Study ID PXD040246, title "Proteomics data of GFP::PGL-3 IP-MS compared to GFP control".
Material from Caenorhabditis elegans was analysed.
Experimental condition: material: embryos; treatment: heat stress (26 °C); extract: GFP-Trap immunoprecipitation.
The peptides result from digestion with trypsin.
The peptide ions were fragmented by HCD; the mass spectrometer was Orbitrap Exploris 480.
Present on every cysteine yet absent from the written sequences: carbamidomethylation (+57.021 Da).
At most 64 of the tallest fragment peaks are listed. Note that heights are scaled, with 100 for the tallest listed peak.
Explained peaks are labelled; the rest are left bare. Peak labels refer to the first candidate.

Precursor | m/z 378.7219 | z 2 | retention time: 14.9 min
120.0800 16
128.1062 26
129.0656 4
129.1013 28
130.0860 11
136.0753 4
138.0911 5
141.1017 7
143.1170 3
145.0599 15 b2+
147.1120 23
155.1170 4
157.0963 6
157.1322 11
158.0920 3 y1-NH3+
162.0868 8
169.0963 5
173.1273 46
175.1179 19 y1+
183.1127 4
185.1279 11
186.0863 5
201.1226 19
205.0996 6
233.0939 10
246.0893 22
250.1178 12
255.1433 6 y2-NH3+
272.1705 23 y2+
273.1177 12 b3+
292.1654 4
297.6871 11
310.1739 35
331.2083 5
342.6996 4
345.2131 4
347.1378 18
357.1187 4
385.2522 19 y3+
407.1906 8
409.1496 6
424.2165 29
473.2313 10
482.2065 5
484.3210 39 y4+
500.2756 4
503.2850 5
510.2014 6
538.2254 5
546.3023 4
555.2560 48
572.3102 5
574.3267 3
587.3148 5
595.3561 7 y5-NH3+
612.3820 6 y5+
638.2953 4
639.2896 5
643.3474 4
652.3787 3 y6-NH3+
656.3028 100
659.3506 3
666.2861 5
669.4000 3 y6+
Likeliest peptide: SGQVIPR
Match probability: 0.99
PTMs: none
Calculated mass: 755.4290 Da
Precursor mass error: +0.3 ppm
Bond coverage: 6 of 6
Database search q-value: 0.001
Protein: PAP-associated domain-containing protein (gldr-2, G5EFR3)
Location: 736-742
Taxon: Caenorhabditis elegans